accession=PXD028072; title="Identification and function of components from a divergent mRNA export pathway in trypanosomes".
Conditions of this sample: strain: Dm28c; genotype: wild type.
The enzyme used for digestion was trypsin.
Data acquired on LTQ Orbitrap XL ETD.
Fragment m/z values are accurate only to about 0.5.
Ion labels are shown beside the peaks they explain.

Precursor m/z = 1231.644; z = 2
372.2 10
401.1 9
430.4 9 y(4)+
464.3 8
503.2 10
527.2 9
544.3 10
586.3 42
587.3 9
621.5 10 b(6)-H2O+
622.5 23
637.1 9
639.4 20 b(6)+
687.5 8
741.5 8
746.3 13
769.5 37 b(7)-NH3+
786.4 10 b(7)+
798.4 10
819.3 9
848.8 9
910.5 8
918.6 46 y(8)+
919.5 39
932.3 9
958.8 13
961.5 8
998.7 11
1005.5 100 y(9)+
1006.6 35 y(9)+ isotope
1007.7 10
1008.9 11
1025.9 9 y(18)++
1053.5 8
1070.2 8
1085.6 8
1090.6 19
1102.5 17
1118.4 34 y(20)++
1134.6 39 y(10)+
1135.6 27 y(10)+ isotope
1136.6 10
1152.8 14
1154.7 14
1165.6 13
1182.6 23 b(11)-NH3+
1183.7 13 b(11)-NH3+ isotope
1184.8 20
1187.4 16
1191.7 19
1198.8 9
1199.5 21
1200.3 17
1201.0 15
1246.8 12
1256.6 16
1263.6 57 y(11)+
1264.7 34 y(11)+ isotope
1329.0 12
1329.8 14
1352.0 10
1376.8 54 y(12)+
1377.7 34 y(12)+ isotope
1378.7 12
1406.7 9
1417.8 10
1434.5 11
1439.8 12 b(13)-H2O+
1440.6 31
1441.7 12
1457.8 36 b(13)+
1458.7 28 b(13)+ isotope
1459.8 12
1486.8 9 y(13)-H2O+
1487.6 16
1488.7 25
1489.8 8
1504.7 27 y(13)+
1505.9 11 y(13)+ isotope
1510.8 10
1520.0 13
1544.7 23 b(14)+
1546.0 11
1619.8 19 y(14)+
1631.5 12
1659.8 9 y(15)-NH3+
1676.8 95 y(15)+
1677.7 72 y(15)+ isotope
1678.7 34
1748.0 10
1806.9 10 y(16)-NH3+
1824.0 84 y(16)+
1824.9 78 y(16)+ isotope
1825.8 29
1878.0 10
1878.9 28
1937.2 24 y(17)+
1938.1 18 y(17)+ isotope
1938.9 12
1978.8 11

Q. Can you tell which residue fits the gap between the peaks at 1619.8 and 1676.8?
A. A difference of 57.0 is observed; it matches glycine (G), residue mass 57.0.

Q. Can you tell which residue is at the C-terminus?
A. K, lysine.

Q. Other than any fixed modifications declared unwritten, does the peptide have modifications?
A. No, there is none to report.

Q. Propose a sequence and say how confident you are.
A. NIGQLLFGDQLEESPYEVAVLK, probability 99%

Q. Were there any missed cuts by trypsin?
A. No missed cleavages.

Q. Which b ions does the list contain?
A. b6, b7, b13 and b14.